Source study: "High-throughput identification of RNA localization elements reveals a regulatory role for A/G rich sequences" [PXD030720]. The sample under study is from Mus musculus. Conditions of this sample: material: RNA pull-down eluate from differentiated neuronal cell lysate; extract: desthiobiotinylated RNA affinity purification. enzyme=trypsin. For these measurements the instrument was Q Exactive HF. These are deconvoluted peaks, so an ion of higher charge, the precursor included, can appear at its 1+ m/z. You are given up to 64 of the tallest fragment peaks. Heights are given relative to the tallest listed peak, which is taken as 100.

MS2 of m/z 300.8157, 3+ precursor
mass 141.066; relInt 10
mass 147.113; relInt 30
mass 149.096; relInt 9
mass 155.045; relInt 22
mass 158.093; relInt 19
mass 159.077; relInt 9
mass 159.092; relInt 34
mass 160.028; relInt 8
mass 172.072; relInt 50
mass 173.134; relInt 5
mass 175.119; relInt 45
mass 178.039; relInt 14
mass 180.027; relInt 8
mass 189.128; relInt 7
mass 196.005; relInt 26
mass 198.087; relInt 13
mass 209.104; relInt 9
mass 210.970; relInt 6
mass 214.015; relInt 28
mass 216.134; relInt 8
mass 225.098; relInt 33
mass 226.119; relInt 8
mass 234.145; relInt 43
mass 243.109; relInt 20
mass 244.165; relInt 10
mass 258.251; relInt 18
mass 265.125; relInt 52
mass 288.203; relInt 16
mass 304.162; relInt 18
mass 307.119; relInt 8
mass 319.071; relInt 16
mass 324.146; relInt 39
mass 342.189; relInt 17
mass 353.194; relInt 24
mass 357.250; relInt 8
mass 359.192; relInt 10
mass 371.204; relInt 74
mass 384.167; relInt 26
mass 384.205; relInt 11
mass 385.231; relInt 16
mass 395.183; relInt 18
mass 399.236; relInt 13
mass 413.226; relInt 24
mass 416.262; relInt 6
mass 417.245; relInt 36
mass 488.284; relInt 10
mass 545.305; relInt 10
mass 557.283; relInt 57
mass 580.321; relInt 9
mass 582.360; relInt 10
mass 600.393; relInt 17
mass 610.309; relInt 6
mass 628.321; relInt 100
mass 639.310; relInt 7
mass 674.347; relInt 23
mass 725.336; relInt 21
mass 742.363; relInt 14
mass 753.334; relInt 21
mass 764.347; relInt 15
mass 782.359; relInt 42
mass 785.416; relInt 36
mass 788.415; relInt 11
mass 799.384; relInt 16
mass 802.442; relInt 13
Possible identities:
  TGNAWHSK, probability 0.99
Calculated monoisotopic mass: 899.4250 Da
Share of listed intensity explained: 38%
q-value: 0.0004
Protein: Poly [ADP-ribose] polymerase 1 (Parp1, P11103)
Location: 621-628
Measured neutral mass: 899.425 Da
Residues whose order the peaks leave open: none
Explained peaks: 141.07 [b2-H2O] | 147.11 [y1] | 159.08 [b2] | 159.09 [imm(W)] | 216.13 [y2-H2O] | 234.15 [y2] | 243.11 [internal GNA] | 353.19 [y3-H2O] | 371.20 [y3] | 395.18 [internal AWH] | 557.28 [y4] | 610.31 [y5-H2O] | 628.32 [y5] | 725.34 [y6-NH3] | 742.36 [y6] | 782.36 [y7-NH3] | 799.38 [y7]